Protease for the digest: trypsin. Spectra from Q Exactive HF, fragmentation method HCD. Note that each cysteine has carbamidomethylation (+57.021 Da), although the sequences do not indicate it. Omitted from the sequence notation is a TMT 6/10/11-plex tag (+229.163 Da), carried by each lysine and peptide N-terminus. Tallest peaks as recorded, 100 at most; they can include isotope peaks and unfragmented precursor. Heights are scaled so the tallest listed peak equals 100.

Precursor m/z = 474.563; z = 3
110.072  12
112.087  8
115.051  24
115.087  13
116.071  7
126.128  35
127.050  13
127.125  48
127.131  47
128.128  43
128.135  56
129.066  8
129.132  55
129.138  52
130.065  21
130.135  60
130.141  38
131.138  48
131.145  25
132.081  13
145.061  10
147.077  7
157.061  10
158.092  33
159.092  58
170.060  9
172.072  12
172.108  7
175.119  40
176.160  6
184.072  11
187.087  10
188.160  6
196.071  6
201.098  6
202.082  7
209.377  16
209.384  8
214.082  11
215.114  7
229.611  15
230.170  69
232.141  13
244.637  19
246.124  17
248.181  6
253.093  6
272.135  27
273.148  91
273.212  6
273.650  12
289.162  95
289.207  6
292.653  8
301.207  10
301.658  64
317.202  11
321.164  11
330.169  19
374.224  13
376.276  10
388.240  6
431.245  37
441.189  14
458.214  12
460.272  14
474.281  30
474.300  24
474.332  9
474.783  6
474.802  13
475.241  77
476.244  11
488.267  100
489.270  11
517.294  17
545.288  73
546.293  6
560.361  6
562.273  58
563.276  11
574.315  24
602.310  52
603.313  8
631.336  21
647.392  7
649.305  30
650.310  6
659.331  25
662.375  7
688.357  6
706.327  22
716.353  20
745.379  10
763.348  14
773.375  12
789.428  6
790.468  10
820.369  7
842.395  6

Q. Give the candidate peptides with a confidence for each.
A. SGGGGGGGGSSWGGR (very strong)

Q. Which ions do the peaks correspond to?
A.
112.087 → immonium R-17
115.051 → int. GG
126.128 → reporter
127.050 → int. GS-18
127.125 → reporter
127.131 → reporter
128.128 → reporter
128.135 → reporter
129.132 → reporter
129.138 → reporter
130.135 → reporter
130.141 → reporter
131.138 → reporter
131.145 → reporter
145.061 → int. GS
158.092 → y1-17
159.092 → immonium W
172.072 → int. GGG
175.119 → y1
184.072 → int. GGS-18
202.082 → int. GGS
215.114 → y2-17
229.611 → y4-17^2
230.170 → tag ion
232.141 → y2
272.135 → y3-17
289.162 → y3
289.207 → a1
317.202 → b1
374.224 → b2
431.245 → b3
458.214 → y4-17
460.272 → a4
488.267 → b4
489.270 → b4 M+1
517.294 → a5
545.288 → b5
546.293 → b5 M+1
562.273 → y5
563.276 → y5 M+1
574.315 → a6
602.310 → b6
603.313 → b6 M+1
631.336 → a7
649.305 → y6
650.310 → y6 M+1
659.331 → b7
688.357 → a8
706.327 → y7
716.353 → b8
745.379 → a9
763.348 → y8
773.375 → b9
820.369 → y9
842.395 → b10-18

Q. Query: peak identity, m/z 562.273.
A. m/z 562.273 is y5: the last 5 residues (SWGGR), charge 1+.

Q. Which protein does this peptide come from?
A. Heterogeneous nuclear ribonucleoprotein A0 (HNRNPA0, Q13151), residues 270 to 284.

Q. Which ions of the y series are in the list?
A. y1, y2, y3, y5, y6, y7, y8 and y9.

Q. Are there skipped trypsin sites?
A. No missed sites.